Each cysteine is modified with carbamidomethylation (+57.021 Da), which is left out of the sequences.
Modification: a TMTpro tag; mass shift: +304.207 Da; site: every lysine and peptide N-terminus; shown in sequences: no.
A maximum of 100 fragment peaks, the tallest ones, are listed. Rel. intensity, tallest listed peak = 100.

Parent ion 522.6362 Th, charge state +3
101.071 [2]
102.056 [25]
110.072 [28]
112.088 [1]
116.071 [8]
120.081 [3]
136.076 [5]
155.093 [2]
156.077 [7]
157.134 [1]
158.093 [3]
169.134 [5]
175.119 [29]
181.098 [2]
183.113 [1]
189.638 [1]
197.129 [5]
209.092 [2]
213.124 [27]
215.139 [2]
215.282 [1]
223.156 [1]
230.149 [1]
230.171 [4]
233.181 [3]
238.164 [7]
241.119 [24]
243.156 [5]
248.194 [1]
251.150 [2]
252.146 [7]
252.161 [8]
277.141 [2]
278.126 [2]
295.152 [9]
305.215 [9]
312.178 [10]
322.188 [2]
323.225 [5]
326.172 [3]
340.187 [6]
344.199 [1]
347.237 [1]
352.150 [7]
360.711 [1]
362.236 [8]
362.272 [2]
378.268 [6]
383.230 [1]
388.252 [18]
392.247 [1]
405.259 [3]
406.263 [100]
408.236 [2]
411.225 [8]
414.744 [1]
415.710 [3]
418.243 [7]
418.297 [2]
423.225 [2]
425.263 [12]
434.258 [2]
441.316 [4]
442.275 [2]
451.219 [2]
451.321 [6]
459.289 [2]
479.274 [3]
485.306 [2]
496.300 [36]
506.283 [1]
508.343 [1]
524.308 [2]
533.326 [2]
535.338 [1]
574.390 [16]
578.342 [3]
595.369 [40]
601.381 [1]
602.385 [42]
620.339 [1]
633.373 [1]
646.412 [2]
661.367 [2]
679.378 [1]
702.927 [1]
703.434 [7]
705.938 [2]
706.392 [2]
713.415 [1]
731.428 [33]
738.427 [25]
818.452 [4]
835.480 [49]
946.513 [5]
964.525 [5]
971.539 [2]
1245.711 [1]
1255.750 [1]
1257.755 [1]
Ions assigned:
- y1, 175.119
- y2, 312.178
- y3, 425.263
- y4, 496.300
- y5, 595.369
- y6, 738.427
- y7, 835.480
- y7++, 418.243
- y8, 964.525
- b1, 406.263
- b3, 602.385
- b4, 731.428
- b6, 971.539
- y1-NH3, 158.093
- y2-NH3, 295.152
- y3-NH3, 408.236
- y4-NH3, 479.274
- y5-NH3, 578.342
- y6-H2O++, 360.711
- y7-NH3, 818.452
- y8-H2O, 946.513
- b2-H2O, 485.306
- b4-H2O, 713.415
- a1, 378.268
- a3, 574.390
- a4, 703.434
- internal PV-CO, 169.134
- internal PV, 197.129
- internal PE[Methyl]-CO, 213.124
- internal IH-CO, 223.156
- internal PE[Methyl], 241.119
- internal IH, 251.150
- internal AIH, 322.188
- internal PVE, 326.172
- internal PE[Methyl]V, 340.187
- internal PE[Methyl]VA, 411.225
- internal PVEP, 423.225
- internal PE[Methyl]VAI, 524.308
- internal PE[Methyl]VAIH, 661.367
- imm. E, 102.056
- imm. H, 110.072
- imm. R-NH3, 112.088
- intact tag, 305.215
Peptide matches:
#1 TPVEPE[Methyl]VAIHR [probable, 90%]
Calculated mass: 1564.8898 Da
Precursor mass error: -1.9 ppm
Matched intensity: 78%
Backbone bonds with an ion: 9 of 10
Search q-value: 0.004
Residues whose order the peaks leave open: P2-V3

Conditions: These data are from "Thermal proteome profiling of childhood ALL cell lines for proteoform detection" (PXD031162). The biological material was derived from Homo sapiens. Experimental condition: material: cells; health: childhood B cell precursor acute lymphoblastic leukemia; extract: soluble protein after heat treatment; fraction: 55. The sample was digested using trypsin. Fragment spectra were generated by HCD and measured on Q Exactive HF.